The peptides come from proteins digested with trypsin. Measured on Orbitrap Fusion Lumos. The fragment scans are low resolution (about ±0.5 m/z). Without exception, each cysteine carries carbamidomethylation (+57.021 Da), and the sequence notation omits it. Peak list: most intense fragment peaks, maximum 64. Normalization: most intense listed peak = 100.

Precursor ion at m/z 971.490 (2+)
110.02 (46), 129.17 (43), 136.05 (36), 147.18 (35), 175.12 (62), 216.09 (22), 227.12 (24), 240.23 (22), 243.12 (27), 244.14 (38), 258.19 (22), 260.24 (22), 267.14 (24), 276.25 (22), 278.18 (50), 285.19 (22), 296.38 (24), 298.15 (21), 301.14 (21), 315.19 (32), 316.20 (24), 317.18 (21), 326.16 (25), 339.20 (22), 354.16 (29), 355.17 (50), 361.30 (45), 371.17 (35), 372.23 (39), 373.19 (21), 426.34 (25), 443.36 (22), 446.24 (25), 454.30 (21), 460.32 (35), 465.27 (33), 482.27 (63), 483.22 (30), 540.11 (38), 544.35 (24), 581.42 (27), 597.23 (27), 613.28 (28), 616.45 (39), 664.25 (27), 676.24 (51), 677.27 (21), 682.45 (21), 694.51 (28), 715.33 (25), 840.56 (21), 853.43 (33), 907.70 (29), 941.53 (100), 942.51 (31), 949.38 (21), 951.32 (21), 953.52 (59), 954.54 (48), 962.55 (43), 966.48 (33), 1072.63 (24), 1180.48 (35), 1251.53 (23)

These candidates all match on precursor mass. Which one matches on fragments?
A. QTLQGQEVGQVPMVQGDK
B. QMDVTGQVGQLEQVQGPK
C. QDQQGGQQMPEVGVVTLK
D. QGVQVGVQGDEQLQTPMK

C; QDQQGGQQMPEVGVVTLK. b and y ion matches: 4 for A, 5 for B, 11 for C and 5 for D.

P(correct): 99%
Peak annotations: 941.53 (y9), 482.27 (b4-H2O), 355.17 (b3-NH3), 361.30 (y3), 129.17 (y1-H2O), 962.55 (parent-H2O++), 616.45 (y6), 372.23 (b3), 244.14 (b2), 147.18 (y1), 460.32 (y4), 853.43 (b8-NH3), 942.51 (y9 iso1), 354.16 (b3-H2O), 907.70 (y17++), 243.12 (y2-NH3), 597.23 (b6-NH3), 227.12 (b2-NH3), 1072.63 (y10), 443.36 (y4-NH3), 260.24 (y2), 216.09 (a2)